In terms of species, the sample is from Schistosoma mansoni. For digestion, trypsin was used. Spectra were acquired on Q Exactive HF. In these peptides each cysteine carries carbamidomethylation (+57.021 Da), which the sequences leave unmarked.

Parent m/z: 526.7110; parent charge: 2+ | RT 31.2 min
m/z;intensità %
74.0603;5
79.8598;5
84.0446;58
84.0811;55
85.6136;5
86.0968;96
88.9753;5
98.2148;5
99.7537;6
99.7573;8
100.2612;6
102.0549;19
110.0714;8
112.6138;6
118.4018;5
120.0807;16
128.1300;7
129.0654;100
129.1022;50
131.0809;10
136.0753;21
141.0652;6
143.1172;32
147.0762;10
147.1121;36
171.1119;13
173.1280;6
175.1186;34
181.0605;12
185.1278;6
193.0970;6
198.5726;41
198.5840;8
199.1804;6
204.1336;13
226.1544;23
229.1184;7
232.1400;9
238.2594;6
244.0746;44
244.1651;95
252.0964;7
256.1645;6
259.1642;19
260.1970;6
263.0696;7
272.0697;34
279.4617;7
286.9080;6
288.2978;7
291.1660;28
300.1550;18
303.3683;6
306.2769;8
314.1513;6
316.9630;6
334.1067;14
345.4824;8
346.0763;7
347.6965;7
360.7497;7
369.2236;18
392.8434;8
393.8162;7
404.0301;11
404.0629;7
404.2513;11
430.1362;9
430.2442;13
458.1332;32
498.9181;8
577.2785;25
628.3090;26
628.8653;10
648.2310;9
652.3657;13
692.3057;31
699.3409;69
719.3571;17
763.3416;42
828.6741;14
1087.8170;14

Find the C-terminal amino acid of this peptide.
Lysine, written K.

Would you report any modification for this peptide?
Yes. The peptide carries the following: oxidation on M5.

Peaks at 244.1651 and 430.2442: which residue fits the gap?
The step is 186.0791; tryptophan (W) has residue mass 186.0793 and matches it.

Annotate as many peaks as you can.
147.1121 (y1 +K); 244.1651 (y2 +P); 430.2442 (y3 +W); 577.2785 (y4 +M(ox)); 692.3057 (y5 +D); 763.3416 (y6 +A); 129.1022 (y1-H2O); 226.1544 (y2-H2O); 628.3090 (y5-CH4SO); 699.3409 (y6-CH4SO); 272.0697 (b2-H2O); 458.1332 (b4-H2O); 102.0549 (a1); 334.1067 (int. ADM(ox)); 84.0446 (E-H2O immonium); 84.0811 (K-NH3 immonium)

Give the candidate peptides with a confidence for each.
1. ECADM(ox)WPK	0.99

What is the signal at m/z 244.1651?
m/z 244.1651 is assigned as y2, that is, the last 2 residues (PK), charge 1+.

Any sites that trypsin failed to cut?
No, none.

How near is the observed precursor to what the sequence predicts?
The calculated m/z is 526.7124, so the error is -2.7 ppm.